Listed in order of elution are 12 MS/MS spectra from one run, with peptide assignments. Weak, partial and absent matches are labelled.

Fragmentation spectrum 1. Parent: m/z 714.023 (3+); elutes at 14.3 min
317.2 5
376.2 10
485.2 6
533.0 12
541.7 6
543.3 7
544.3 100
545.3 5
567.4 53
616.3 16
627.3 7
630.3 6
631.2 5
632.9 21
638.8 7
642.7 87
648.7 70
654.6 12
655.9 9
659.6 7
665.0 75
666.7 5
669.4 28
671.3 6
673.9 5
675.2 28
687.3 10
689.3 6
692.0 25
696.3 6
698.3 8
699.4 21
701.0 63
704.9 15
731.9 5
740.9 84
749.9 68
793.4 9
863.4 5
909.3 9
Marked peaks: b1 = 317.2, y1 = 376.2, b3 = 485.2, y3 = 544.3, y3 iso1 = 545.3, b10-98^2+ = 567.4, b10^2+ or b11-98^2+ = 616.3, y4-98 = 627.3, b11-18^2+ = 655.9, b12-98^2+ = 659.6, b11^2+ = 665.0, y10-98^2+ = 666.7, b12-18^2+ = 699.4, b13-98^2+ = 749.9, y15-98^2+ = 863.4, y6 = 909.3
Peptide: [TMT6plex]-SPAPGAPT[Phospho]RSPST[Phospho]PAK[TMT6plex] - 0.20; or [TMT6plex]-SPAPGAPTRS[Phospho]PST[Phospho]PAK[TMT6plex] - 0.20; or [TMT6plex]-S[Phospho]PAPGAPTRSPST[Phospho]PAK[TMT6plex] - 0.20; or [TMT6plex]-SPAPGAPTRS[Phospho]PS[Phospho]TPAK[TMT6plex] - 0.10
Localization is not certain.
Observed mass: 2139.047 Da

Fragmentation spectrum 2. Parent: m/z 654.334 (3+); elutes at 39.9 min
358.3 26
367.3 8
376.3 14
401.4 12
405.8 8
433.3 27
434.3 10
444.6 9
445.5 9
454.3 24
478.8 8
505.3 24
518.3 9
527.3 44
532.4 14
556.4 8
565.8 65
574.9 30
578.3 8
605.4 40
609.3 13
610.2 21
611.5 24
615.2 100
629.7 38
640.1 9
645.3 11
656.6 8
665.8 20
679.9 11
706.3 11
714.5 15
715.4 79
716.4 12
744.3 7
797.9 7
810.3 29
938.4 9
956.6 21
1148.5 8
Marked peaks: y1-18 or y4^2+ = 358.3, b1 = 367.3, y1 = 376.3, b5-98^2+ = 405.8, b6-98^2+ = 454.3, y7^2+ = 478.8, y2 = 505.3, y8-18^2+ = 518.3, y8^2+ = 527.3, b9-98^2+ = 574.9, b3 = 578.3, b9-18^2+ or b9-17^2+ = 615.2, b11-98^2+ = 679.9, y4 = 715.4, y4 iso1 = 716.4, b12-98^2+ = 744.3, y12^2+ = 797.9, b5-98 = 810.3, y7 = 956.6, b9-98 = 1148.5
Peptide: [TMT6plex]-HPNYS[Phospho]PPGSPIEK[TMT6plex] - 0.99
Elemental formula: C80[13C]8H136N19[15N]2O27P; Intensity explained: 56%; Protein: Zinc finger transcription factor Trps1 (TRPS1, Q9UHF7); Species: Homo sapiens; Observed mass: 1959.980 Da

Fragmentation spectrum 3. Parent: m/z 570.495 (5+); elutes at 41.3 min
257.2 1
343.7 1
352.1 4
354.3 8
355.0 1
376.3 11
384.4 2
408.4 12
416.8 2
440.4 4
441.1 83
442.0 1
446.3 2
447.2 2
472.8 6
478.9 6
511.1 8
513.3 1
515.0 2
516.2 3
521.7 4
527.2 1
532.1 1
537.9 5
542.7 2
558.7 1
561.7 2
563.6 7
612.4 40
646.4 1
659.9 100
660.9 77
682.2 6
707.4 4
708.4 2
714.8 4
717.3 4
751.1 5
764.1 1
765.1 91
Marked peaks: y4^2+ = 354.3, y1 = 376.3, b7^2+ = 478.9, y11^3+ = 511.1, b11^2+ = 659.9, y4 = 707.4, y4 iso1 = 708.4, b13^2+ = 765.1
Peptide: [TMT6plex]-SEEGAPRPPPAPLPPHDS[Phospho]PPHK[TMT6plex] - 0.99
Elemental formula: C119[13C]8H197N32[15N]2O38P; Intensity explained: 44%; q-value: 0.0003; Protein: Myb-related transcription factor, partner of profilin (MYPOP, Q86VE0); Species: Homo sapiens; Observed mass: 2847.439 Da

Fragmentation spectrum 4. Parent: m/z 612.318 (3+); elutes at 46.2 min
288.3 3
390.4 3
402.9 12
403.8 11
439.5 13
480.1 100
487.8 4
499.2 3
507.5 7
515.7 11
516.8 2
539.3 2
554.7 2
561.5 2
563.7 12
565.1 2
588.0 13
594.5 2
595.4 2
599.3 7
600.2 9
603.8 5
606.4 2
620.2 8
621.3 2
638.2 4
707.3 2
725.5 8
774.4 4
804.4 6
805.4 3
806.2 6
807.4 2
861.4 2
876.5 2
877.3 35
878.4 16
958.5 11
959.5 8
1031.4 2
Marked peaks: y8^2+ = 402.9, y10^2+ = 480.1, b8^2+ = 487.8, b10-98^2+ or y11^2+ = 515.7, y5 = 539.3, y13^2+ = 599.3, b12-98^2+ = 600.2, b4-18 = 620.2, b4-18 iso1 = 621.3, b4 = 638.2, y8 = 804.4, y8 iso1 = 805.4, b6 = 806.2, b6 iso1 = 807.4, b8-98 = 876.5, b7 = 877.3, b7 iso1 = 878.4, y10 = 958.5, y10 iso1 = 959.5, b9 = 1031.4
Peptide: [TMT6plex]-GS[Phospho]PSPAAPGPPAGPLPR - 0.75; or [TMT6plex]-GSPS[Phospho]PAAPGPPAGPLPR - 0.25
Localization is not certain.
Protein: Capping protein, Arp2/3 and myosin-I linker protein 2 (CARMIL2, Q6F5E8); Species: Homo sapiens; Observed mass: 1833.932 Da

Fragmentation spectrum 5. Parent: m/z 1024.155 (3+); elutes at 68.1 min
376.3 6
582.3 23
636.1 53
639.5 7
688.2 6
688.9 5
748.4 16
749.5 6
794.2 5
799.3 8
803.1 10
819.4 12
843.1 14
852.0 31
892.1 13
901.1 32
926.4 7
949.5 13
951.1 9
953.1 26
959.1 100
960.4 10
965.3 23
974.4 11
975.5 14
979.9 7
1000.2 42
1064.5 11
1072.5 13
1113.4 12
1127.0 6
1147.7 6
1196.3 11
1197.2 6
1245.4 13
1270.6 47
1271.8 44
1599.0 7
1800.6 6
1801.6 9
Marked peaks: y1 = 376.3, b3 = 582.3, y10^2+ = 636.1, b10-98^2+ = 688.2, b5-98 = 748.4, b5-98 iso1 = 749.5, y13^2+ or b19^3+ = 799.3, y6 = 819.4, b13-98^2+ = 852.0, b13-18^2+ = 892.1, b13^2+ = 901.1, b6-17 = 926.4, b14^2+ = 949.5, y16-98^2+ or y15^2+ = 951.1, b7-98 = 974.4, y16^2+ = 1000.2, y17^2+ = 1064.5, b7 = 1072.5, y18^2+ = 1113.4, b17^2+ = 1127.0, y19-98^2+ = 1147.7, y20-98^2+ or y19^2+ = 1196.3, y20^2+ = 1245.4, y10 = 1270.6, y10 iso1 = 1271.8, b13 = 1800.6
Peptide: [TMT6plex]-HSQPS[Phospho]PEPHS[Phospho]PTEPPAWGSSIVK[TMT6plex] - 0.95
Elemental formula: C125[13C]8H204N32[15N]2O45P2; Intensity explained: 65%; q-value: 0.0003; Protein: DENN domain-containing protein 4C (DENND4C, Q5VZ89); Species: Homo sapiens; Observed mass: 3069.443 Da

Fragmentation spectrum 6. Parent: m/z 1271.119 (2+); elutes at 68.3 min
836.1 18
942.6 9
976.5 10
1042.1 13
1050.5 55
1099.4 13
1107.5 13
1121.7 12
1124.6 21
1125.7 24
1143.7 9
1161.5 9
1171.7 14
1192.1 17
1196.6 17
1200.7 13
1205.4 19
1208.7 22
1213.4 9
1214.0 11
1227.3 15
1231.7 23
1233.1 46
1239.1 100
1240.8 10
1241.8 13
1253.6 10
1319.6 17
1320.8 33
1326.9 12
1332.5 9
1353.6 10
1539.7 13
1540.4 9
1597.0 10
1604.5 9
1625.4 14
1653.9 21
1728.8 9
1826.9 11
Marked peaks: b15-98^2+ or y15-98^2+ = 942.6, y16^2+ = 1042.1, y17-98^2+ = 1050.5, b9-98 = 1124.6, y9 or b10 = 1319.6, y13 = 1728.8
Peptide: [TMT6plex]-DNTRPGANS[Phospho]PEMWSEAIK[TMT6plex] - 0.55; or [TMT6plex]-DNT[Phospho]RPGANSPEMWSEAIK[TMT6plex] - 0.15; or [TMT6plex]-DNTRPGANSPEMWS[Phospho]EAIK[TMT6plex] - 0.10
Localization is not certain.
Observed mass: 2540.223 Da

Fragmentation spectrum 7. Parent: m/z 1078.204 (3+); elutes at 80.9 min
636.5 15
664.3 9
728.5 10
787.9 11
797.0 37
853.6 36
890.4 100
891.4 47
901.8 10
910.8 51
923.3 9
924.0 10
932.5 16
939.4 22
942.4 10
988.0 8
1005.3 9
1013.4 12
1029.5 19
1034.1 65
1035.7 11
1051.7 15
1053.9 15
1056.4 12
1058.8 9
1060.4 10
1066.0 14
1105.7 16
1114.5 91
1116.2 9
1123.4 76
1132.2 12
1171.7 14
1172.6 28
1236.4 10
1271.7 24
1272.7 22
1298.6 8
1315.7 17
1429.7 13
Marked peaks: b7^2+ = 636.5, y6 = 664.3, b9^2+ = 728.5, b10^2+ = 797.0, b11^2+ = 853.6, y8 = 890.4, y8 iso1 = 891.4, b12^2+ = 910.8, y17-18^2+ = 924.0, b13^2+ = 939.4, b4 = 942.4, y9 = 1005.3, b16-18^2+ = 1105.7, b16^2+ = 1114.5, b17-98^2+ = 1123.4, b18-98^2+ = 1171.7, y10 = 1172.6, b19-98^2+ = 1236.4, b7 or b20-98^2+ = 1271.7, b22^2+ or y14-98 = 1429.7
Peptide: [TMT6plex]-EK[TMT6plex]PELSEPSHLNGPSS[Phospho]DPEAAFLSR - 0.55; or [TMT6plex]-EK[TMT6plex]PELSEPSHLNGPS[Phospho]SDPEAAFLSR - 0.40
Localization is not certain.
Protein: Serine/threonine-protein kinase WNK1 (WNK1, Q9H4A3); Species: Homo sapiens; Observed mass: 3231.590 Da

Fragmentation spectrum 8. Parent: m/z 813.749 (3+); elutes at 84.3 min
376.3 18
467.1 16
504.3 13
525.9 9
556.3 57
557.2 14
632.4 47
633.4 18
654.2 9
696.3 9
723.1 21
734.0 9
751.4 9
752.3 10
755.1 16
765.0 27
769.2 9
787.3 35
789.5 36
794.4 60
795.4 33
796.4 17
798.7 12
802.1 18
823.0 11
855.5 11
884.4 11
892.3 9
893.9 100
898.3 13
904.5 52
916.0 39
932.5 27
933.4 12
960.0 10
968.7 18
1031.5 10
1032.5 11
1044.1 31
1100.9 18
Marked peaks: y1 = 376.3, y3 = 504.3, b8^2+ = 525.9, b4-98 = 556.3, b4-98 iso1 = 557.2, y5 = 632.4, y5 iso1 = 633.4, b4 = 654.2, b5 = 751.4, y13^2+ = 752.3, y6 = 795.4, y6 iso1 = 796.4, b14^2+ = 823.0, b15-98^2+ = 855.5, y16^2+ = 893.9, b15^2+ = 904.5, y7 = 932.5, y7 iso1 = 933.4, b17^2+ = 968.7, y8 = 1031.5, b19^2+ or b8-18 = 1032.5
Peptide: [TMT6plex]-GGET[Phospho]PEGLATSVVHYGAGAK[TMT6plex] - 0.90; or [TMT6plex]-GGETPEGLATS[Phospho]VVHYGAGAK[TMT6plex] - 0.05
Localization is not certain.
Elemental formula: C98[13C]8H170N25[15N]2O36P; Intensity explained: 56%; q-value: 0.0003; Protein: Proline-rich protein 12 (PRR12, Q9ULL5); Species: Homo sapiens; Observed mass: 2438.225 Da

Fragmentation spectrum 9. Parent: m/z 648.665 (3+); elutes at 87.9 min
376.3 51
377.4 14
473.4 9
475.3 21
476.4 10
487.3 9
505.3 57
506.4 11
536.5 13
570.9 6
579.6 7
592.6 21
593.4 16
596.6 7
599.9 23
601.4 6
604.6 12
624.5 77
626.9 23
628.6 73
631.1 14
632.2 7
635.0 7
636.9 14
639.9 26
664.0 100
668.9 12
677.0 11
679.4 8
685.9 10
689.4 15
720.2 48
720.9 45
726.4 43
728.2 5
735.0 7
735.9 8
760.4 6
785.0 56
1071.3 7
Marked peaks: y1 = 376.3, y1 iso1 = 377.4, b7-98^2+ or y2-18 = 487.3, y2 = 505.3, y2 iso1 = 506.4, b7^2+ = 536.5, b9-98^2+ = 579.6, b8^2+ = 592.6, y3-17 = 601.4, b9^2+ = 628.6, b10^2+ = 664.0, y4 = 689.4, b11^2+ = 720.2, b12-98^2+ = 735.9, y5 = 760.4, b12^2+ = 785.0, b7 = 1071.3
Peptide: [TMT6plex]-DTTS[Phospho]PMELAALEK[TMT6plex] - 0.70; or [TMT6plex]-DTT[Phospho]SPMELAALEK[TMT6plex] - 0.10; or [TMT6plex]-DT[Phospho]TSPMELAALEK[TMT6plex] - 0.10
Localization is not certain.
Protein: Phosphofurin acidic cluster sorting protein 1 (PACS1, Q6VY07); Species: Homo sapiens; Observed mass: 1942.973 Da

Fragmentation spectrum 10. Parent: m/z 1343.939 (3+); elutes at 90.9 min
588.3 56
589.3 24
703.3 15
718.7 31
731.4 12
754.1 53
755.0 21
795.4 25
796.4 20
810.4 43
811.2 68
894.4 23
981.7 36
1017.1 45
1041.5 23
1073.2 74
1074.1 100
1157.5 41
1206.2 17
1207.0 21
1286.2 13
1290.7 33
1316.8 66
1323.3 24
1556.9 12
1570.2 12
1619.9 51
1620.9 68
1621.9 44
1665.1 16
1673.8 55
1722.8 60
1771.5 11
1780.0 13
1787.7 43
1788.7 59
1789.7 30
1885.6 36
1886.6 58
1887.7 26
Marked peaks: y3 = 588.3, y3 iso1 = 589.3, y4 = 703.3, b11^2+ = 718.7, b12^2+ = 754.1, b5 = 795.4, b13^2+ = 810.4, y14-98^2+ = 894.4, b18^2+ = 1073.2, y18^2+ = 1157.5, y19^2+ = 1206.2, y26^2+ = 1570.2, b13 = 1619.9, y13-17 = 1771.5, y14-98 = 1787.7, y13 = 1788.7, y13 iso1 = 1789.7, y14 = 1885.6
Peptide: [TMT6plex]-M[Oxidation]LPHAPGVQMQAIPEDAIPEES[Phospho]GDEDEDDPDK[TMT6plex] - 0.85; or [TMT6plex]-MLPHAPGVQM[Oxidation]QAIPEDAIPEES[Phospho]GDEDEDDPDK[TMT6plex] - 0.05
Localization is not certain.
Elemental formula: C161[13C]8H264N39[15N]2O66PS2; Intensity explained: 44%; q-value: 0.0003; Protein: Histone deacetylase 1 (HDAC1, Q13547); Species: Homo sapiens; Observed mass: 4028.795 Da

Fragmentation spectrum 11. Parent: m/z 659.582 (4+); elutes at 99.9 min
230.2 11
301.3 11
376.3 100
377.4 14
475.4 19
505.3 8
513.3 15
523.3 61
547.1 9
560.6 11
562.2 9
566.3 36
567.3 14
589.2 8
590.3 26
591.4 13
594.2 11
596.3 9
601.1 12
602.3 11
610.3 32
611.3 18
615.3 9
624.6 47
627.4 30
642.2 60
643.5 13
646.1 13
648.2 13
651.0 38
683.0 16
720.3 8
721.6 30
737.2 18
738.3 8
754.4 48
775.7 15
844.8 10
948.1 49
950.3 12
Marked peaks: b1 = 301.3, y1 = 376.3, y1 iso1 = 377.4, y2 = 475.4, b4 = 566.3, b4 iso1 = 567.3, y3 = 590.3, y3 iso1 = 591.4, b13-18^2+ = 648.2, b6 or y4-17 = 720.3, y4 = 737.2, y4 iso1 = 738.3, b17-98^2+ = 844.8
Peptide: [TMT6plex]-APPAPGPASGGS[Phospho]GEVDELFDVK[TMT6plex] - 0.45; or [TMT6plex]-APPAPGPAS[Phospho]GGSGEVDELFDVK[TMT6plex] - 0.40
Localization is not certain.
Protein: Coatomer subunit epsilon (COPE, O14579); Species: Homo sapiens; Observed mass: 2634.299 Da

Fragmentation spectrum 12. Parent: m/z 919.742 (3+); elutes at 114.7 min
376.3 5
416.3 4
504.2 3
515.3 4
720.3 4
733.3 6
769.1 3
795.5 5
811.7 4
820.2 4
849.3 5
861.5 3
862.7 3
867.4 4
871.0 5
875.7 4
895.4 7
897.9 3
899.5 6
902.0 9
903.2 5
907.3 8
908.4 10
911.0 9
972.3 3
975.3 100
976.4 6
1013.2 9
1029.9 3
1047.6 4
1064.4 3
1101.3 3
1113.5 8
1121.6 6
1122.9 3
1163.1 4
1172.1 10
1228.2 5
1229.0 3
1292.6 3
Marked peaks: y4 = 416.3, y5 = 515.3, y7 = 733.3, b5 = 795.5, b15^2+ = 1013.2, b19^2+ = 1228.2
Peptide: [TMT6plex]-FSFLAS[Phospho]DTEEEEENSSMVLGAR - 0.35; or [TMT6plex]-FSFLASDTEEEEENS[Phospho]SMVLGAR - 0.30; or [TMT6plex]-FSFLASDT[Phospho]EEEEENSSMVLGAR - 0.15; or [TMT6plex]-FS[Phospho]FLASDTEEEEENSSMVLGAR - 0.05
Localization is not certain.
Protein: Histone-lysine N-methyltransferase SETD1A (SETD1A, O15047); Species: Homo sapiens; Observed mass: 2756.204 Da

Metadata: Derived from Homo sapiens. Nuclear/cytosolic fractionation; LysC/trypsin digestion, TMT labelling and pooling, Fe-NTA phosphopeptide enrichment, high-pH reversed-phase fractionation (6 fractions); nanoLC on Accucore150 C18, Orbitrap Fusion Lumos, SPS-MS3 TMT. Recorded for this sample: strain: HEK293T; material: cells; extract: phosphopeptide enrichment (Fe-NTA); fraction: 5. The protease used was trypsin. Fragment spectra were generated by CID and measured on Orbitrap Fusion Lumos. The fragment scans are low resolution (about ±0.5 m/z).